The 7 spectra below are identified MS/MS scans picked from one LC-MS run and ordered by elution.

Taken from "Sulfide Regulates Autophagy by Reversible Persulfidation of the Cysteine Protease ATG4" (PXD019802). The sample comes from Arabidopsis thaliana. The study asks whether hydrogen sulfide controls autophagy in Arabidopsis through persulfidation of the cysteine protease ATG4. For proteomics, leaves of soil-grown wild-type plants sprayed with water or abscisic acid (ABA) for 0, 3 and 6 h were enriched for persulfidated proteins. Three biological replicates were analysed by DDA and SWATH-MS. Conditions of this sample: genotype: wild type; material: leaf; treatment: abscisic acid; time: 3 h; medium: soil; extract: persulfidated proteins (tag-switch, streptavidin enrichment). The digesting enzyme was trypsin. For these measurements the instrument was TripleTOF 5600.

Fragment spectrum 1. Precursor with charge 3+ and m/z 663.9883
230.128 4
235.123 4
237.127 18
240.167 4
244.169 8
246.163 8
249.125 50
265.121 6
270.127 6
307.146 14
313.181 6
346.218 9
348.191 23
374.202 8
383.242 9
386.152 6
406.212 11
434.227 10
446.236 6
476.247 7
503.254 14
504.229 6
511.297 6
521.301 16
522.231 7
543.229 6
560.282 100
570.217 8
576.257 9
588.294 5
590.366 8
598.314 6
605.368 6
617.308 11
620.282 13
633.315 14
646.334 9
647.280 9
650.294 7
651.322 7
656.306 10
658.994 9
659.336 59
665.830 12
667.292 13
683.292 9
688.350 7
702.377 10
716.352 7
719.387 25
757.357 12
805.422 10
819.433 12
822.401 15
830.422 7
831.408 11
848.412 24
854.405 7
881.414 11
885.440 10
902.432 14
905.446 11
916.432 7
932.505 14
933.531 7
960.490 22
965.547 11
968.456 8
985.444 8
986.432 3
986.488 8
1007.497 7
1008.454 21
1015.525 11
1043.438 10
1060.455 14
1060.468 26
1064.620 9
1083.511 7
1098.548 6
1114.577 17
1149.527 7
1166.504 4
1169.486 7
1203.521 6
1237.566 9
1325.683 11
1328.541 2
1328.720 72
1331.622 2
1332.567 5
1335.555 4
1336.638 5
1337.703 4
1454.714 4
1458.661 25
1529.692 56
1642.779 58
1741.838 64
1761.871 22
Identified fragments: y2 (307.146), y3 (406.212), y8 (960.490), y12 (1458.661), y13 (1529.692), y14 (1642.779), y15 (1741.838), b2 (249.125), b3 (348.191), y5-NH3 (617.308), y10-H2O++ (620.282), b7-NH3 (716.352), b11-H2O (1237.566)
Call: TFVIASNC[+57.0215]HPQTIDVC[+57.0215]K
Confidence: 0.90

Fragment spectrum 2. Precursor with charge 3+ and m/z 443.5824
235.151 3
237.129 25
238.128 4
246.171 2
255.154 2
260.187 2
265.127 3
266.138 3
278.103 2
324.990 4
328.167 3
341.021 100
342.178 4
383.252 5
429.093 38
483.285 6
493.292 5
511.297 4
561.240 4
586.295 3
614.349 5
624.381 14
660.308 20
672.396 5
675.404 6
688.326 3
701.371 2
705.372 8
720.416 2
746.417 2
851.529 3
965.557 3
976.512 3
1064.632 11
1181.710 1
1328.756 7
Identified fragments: y4 (511.297), y5 (624.381), y8 (965.557), y8++ (483.285), y9 (1064.632), y10++ (614.349), y4-H2O (493.292), b6-NH3 (688.326)
Call: TYVNNLIQHVK
Confidence: 0.90

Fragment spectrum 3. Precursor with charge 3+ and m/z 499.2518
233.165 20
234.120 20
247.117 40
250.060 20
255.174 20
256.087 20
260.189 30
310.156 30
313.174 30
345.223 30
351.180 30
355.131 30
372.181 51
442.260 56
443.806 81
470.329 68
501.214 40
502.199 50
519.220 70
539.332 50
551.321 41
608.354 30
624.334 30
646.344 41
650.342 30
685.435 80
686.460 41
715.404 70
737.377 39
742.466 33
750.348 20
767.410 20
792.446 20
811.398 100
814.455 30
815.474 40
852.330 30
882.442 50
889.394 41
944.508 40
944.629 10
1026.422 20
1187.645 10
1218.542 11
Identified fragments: y4 (470.329), y6 (685.435), y7 (814.455), b4 (519.220), b8 (1026.422), b3-NH3 (355.131), b4-H2O (501.214), b4-NH3 (502.199), b10-H2O (1218.542)
Call: QDQFYETNPLLK
Confidence: 0.90

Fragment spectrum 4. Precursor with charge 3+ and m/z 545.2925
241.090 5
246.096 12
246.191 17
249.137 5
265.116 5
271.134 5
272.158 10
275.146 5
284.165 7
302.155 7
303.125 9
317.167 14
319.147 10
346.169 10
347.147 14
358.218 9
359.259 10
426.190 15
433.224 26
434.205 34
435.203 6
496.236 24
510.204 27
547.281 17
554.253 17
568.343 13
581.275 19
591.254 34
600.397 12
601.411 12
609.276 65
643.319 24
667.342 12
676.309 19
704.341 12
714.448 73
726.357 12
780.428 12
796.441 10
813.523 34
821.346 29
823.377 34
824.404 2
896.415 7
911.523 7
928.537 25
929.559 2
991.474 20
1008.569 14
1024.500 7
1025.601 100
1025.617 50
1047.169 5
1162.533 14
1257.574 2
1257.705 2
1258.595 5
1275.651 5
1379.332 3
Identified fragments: y3 (359.259), y5 (600.397), y6 (714.448), y7 (813.523), y8 (928.537), y9 (1025.601), b2 (265.116), b5 (510.204), b6 (609.276), b8 (821.346), b11 (1162.533), y8-NH3 (911.523), y9-NH3 (1008.569), b6-H2O (591.254), b12-H2O (1257.574), b12-NH3 (1258.595), a6 (581.275), int PDVNQ (554.253), int PDVNQI (667.342)
Call: YTGGMVPDVNQIIVK
Confidence: 0.99

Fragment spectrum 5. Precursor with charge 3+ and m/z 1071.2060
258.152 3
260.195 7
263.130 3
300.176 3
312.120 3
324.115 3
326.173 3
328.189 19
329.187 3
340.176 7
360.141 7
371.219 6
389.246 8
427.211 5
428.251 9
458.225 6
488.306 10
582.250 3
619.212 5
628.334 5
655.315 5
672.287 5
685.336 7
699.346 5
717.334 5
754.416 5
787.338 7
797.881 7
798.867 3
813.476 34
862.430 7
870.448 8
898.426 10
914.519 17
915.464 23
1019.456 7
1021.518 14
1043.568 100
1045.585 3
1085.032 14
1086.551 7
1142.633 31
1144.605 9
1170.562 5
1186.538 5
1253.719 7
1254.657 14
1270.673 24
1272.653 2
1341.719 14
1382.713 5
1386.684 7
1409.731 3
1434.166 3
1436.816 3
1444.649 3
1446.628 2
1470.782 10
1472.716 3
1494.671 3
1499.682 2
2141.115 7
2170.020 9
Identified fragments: y2 (260.195), y3 (389.246), y4 (488.306), y7 (813.476), y8 (914.519), y9 (1043.568), y10 (1142.633), y11 (1270.673), y12 (1341.719), y13 (1470.782), y16++ (915.464), b3 (328.189), b6 (685.336), b12 (1382.713), b19++ (1085.032), b14-H2O++ (797.881), b15-H2O++ (862.430), int PEV (326.173), int EET (360.141), int QVET (458.225)
Call: DLVVEETEKPIEETEEAQVETPEVVEIK
Confidence: 0.90
Organism: Arabidopsis thaliana

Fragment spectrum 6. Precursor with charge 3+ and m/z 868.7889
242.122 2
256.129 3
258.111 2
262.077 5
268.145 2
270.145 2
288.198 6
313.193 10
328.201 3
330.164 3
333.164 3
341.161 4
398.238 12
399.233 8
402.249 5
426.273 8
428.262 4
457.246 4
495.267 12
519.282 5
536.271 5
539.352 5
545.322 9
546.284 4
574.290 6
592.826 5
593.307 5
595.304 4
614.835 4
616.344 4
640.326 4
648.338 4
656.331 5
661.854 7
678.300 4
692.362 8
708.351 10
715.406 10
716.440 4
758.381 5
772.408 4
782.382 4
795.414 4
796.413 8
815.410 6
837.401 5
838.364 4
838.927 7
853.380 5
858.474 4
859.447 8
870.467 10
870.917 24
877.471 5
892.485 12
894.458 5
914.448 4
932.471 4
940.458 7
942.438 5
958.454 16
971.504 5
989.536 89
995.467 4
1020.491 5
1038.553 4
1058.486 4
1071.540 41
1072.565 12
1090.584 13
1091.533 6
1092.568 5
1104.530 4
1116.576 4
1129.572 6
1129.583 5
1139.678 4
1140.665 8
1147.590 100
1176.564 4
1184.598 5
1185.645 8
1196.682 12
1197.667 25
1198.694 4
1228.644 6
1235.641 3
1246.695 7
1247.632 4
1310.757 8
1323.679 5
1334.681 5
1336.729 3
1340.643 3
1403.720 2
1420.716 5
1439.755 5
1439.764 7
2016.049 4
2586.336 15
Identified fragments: y2 (288.198), y6 (692.362), y8 (892.485), y9 (989.536), y9++ (495.267), y10 (1090.584), y11 (1147.590), y11++ (574.290), y14 (1420.716), b7 (795.414), b8 (958.454), b9 (1071.540), b9++ (536.271), b10++ (592.826), y3-H2O (399.233), y9-H2O (971.504), y10-H2O (1072.565), y11-H2O (1129.583), y12-H2O (1228.644), y12-H2O++ (614.835), y14-NH3 (1403.720), b8-H2O (940.458), b13-H2O (1439.755), int GTP (256.129)
Call: TQHLDLSYLLSSVGTPSLSSTEIR
Confidence: 0.90

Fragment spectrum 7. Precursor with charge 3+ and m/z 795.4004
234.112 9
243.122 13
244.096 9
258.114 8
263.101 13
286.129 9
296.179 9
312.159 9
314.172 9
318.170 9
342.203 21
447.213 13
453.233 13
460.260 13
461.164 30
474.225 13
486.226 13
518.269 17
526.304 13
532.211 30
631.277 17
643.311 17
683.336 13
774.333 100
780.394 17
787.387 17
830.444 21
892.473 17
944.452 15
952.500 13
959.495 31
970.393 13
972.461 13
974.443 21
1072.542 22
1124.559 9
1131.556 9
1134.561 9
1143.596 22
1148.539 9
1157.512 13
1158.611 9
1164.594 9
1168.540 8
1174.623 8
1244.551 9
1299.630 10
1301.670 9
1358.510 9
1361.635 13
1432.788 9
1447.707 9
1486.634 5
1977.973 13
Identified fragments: y4 (447.213), y7 (774.333), y12 (1299.630), b4 (461.164), b5 (532.211), b6 (631.277), b9 (972.461), b11-H2O (1164.594), int VIE (342.203)
Call: [-17.0265]-QYADAVIEVLPTTLIPDDNEGK
Confidence: 0.90
Organism: Arabidopsis thaliana